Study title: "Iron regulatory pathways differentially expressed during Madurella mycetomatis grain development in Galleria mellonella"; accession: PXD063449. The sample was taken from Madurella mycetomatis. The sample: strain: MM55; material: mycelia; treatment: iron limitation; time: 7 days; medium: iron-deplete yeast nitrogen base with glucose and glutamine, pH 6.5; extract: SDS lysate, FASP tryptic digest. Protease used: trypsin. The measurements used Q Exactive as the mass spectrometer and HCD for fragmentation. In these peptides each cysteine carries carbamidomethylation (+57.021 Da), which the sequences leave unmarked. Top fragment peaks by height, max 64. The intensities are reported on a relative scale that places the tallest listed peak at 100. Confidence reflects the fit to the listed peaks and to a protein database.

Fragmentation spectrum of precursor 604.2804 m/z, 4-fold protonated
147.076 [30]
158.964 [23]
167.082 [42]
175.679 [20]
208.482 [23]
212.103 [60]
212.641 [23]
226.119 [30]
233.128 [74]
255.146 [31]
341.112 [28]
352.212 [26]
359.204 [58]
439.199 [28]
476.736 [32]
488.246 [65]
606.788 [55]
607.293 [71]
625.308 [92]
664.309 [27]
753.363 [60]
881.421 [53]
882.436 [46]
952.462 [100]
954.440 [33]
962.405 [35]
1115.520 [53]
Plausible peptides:
1. SSDKDKTDNPNPYAQQHESPR	highly likely, 90%
Modifications: none; Error: +1.3 ppm; Protein: Protein transport protein SEC9 (MMYC01_204283, A0A175W3K9); Position in protein: 11-31; Precursor neutral mass: 2413.092 Da; Residues whose order the peaks leave open: S1-D8, N9-N11, S19-R21
Peak labels: {"y8": 952.462, "y5": 625.308, "y5-H2O": 607.293, "y4": 488.246, "y6": 753.363, "NP internal": 212.103, "y3": 359.204, "y10++": 606.788, "y7": 881.421, "y9": 1115.520, "y8++": 476.736, "y2-NH3": 255.146, "a2": 147.076, "b8++": 439.199}